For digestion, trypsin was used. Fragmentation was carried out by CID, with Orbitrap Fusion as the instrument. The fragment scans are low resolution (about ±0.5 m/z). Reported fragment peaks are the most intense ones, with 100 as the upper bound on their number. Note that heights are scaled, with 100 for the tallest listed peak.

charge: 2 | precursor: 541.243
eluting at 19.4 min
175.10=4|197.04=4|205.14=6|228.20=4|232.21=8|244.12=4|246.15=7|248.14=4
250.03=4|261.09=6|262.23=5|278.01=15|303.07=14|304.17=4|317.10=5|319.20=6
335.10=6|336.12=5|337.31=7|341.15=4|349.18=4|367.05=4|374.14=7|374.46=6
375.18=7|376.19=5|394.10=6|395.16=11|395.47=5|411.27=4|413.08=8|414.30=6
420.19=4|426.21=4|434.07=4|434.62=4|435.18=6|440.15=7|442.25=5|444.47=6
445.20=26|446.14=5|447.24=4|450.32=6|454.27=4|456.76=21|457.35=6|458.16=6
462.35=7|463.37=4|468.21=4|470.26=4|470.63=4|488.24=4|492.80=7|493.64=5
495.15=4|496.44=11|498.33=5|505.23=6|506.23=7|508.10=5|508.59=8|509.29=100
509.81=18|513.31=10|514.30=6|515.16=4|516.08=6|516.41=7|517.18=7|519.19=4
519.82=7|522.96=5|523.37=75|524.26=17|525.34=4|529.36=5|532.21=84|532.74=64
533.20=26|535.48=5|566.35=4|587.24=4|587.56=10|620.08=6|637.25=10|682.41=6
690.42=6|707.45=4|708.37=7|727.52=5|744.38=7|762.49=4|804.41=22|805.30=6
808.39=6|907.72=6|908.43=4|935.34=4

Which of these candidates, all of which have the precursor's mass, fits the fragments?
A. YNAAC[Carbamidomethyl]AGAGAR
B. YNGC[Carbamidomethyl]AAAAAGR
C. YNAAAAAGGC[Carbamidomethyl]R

Choose B, YNGC[Carbamidomethyl]AAAAAGR.

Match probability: 99%
Matched peaks:
175.10	y1
232.21	y2
261.09	b2-NH3
278.01	b2
303.07	y3
317.10	b3-H2O
335.10	b3
445.20	y5
446.14	y5 isotope
495.15	b4
532.21	prec-H2O++
566.35	b5
587.56	y7
637.25	b6
708.37	b7
804.41	y9
805.30	y9 isotope